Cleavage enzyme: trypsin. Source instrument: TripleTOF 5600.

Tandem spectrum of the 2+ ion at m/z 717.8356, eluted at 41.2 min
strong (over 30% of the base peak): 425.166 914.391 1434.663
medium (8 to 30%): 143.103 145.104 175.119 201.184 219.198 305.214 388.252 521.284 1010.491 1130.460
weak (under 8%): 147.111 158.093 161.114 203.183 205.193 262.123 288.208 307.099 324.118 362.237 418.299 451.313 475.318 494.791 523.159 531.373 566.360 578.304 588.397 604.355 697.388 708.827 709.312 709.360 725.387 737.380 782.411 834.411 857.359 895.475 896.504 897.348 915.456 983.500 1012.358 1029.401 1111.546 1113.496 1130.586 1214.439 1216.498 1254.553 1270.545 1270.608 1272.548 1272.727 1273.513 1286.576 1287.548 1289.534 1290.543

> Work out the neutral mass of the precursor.
1433.657 Da, i.e. (m/z − 1.00728) × 2.

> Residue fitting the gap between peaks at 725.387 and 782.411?
A difference of 57.024 is observed; it matches glycine (G), residue mass 57.021.

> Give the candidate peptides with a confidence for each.
[+304.2054]-TDGFGIDTC[+45.9877]R - 99%

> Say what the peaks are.
- 175.119: y1
- 324.118: y2
- 425.166: y3
- 857.359: y7
- 914.391: y8
- 1029.401: y9
- 521.284: b2
- 578.304: b3
- 725.387: b4
- 782.411: b5
- 895.475: b6
- 1010.491: b7
- 1111.546: b8
- 158.093: y1-17
- 523.159: y4-17
- 897.348: y8-17
- 708.827: parent-18^2
- 709.312: parent-17^2
- 1434.663: parent
- 305.214: intact tag

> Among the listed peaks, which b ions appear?
b2, b3, b4, b5, b6, b7 and b8.